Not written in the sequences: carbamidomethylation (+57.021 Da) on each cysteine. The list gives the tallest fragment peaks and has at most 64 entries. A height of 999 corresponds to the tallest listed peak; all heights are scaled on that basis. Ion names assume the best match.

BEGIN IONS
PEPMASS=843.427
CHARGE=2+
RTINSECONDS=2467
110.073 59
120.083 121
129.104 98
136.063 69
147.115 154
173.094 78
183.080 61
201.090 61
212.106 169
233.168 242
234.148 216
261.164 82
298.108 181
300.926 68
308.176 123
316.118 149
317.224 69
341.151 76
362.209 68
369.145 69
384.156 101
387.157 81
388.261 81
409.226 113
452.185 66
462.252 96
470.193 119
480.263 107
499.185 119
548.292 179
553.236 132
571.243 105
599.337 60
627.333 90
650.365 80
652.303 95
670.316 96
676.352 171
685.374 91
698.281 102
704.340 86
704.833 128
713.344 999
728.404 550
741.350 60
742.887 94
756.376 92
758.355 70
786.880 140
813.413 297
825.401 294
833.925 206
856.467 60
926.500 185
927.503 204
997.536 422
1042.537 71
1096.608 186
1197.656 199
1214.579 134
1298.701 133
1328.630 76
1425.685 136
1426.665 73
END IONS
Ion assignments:
147.115 → y1
317.224 → y3
388.261 → y4
728.404 → y7
856.467 → y8
927.503 → y9
1042.537 → y10
1214.579 → y12
1328.630 → y13
1425.685 → y14
713.344 → y14(2+)
786.880 → y15(2+)
261.164 → b2
129.104 → y1-H2O
704.340 → y14-H2O(2+)
704.833 → y14-NH3(2+)
233.168 → a2
341.151 → internal PNE
384.156 → internal PNGD
499.185 → internal PNGDD
120.083 → immonium F
Top candidate: IFPNGDDAQPNEAGLK
Confidence: strong, 90%
Runners-up: n/a
Elemental formula: C73H112N20O26
Calculated mass: 1684.8057 Da
Explained intensity: 41%
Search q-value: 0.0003
Measured neutral mass: 1684.839 Da
Probable second peptide in the scan: EADATTVALHQWQSK, 2+, precursor 842.92. Ions: b2 201.090, y2 234.148, b3 316.118, y3 362.209, b4 387.157, y4 548.292, y5 676.352, y6 813.413, y7 926.500, y8 997.536, y9 1096.608, y10 1197.656, y11 1298.701

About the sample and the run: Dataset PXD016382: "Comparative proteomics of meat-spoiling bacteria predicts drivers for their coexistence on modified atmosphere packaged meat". Recorded for this sample: material: bacterial cells; medium: meat simulation medium; time: exponential growth phase. Digestion: trypsin. Mass spectrometer Q Exactive HF-X, fragmentation HCD.